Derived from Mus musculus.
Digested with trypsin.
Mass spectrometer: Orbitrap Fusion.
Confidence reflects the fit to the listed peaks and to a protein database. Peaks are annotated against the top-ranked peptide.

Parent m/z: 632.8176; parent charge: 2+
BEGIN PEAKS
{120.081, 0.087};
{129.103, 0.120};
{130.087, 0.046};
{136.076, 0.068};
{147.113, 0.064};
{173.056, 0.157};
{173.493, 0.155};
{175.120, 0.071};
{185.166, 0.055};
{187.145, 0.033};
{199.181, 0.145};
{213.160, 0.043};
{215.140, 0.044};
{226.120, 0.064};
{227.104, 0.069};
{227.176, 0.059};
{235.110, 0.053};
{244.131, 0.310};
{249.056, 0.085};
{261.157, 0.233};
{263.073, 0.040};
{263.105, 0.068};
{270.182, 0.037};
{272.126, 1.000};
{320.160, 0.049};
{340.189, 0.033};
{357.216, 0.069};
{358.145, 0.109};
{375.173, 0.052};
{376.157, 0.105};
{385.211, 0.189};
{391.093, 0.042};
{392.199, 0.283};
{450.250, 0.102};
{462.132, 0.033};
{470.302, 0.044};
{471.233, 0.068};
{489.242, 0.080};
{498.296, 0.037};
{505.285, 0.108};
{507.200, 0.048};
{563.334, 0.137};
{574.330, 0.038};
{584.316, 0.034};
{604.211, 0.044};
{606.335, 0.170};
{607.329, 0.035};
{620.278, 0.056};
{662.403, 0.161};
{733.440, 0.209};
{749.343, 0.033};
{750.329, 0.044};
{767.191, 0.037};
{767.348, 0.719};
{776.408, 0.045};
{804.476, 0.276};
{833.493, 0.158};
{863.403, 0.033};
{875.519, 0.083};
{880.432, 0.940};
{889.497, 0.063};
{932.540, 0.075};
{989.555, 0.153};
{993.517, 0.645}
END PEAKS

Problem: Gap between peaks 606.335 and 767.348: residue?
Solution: Spacing 161.013 -> cysteine (C) with carboxymethylation, residue mass 161.015.

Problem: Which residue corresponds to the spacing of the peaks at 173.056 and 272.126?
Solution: The interval measures 99.070 and matches valine (V), residue mass 99.068.

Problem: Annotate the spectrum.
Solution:
* 147.113 = y(1) +K
* 261.157 = y(2) +N
* 392.199 = y(3) +M
* 505.285 = y(4) +L
* 606.335 = y(5) +T
* 767.348 = y(6) +C(+58.01)
* 880.432 = y(7) +L
* 993.517 = y(8) +I
* 173.056 = b(2) +DG
* 272.126 = b(3) +V
* 385.211 = b(4) +I
* 498.296 = b(5) +L
* 129.103 = y(1)-H2O
* 130.087 = y(1)-NH3
* 375.173 = y(3)-NH3
* 749.343 = y(6)-H2O
* 863.403 = y(7)-NH3
* 244.131 = a(3)
* 357.216 = a(4)
* 470.302 = a(5)
* 185.166 = int. VI-CO
* 187.145 = int. TL-CO
* 199.181 = int. IL-CO
* 213.160 = int. VI
* 215.140 = int. TL
* 227.176 = int. IL
* 263.073 = int. C(+58.01)T
* 270.182 = int. GVI
* 358.145 = int. LC(+58.01)T-H2O
* 376.157 = int. LC(+58.01)T
* 489.242 = int. ILC(+58.01)T
* 507.200 = int. C(+58.01)TLM

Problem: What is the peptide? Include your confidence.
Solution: DGVILC(+58.01)TLMNK
Posterior probability: 99%
Alternatives: none

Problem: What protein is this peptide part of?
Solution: Calponin-2 (Cnn2, Q08093), residues 56 to 66.

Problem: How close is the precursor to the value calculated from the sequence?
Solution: Theory gives m/z 632.8174; the error is then +0.3 ppm.

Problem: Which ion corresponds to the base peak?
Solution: The peak at m/z 272.126 belongs to b(3), i.e. the first 3 residues (DGV), charge 1+.

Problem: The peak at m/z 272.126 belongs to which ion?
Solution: Peak at m/z 272.126, assigned b(3): the first 3 residues (DGV), charge 1+.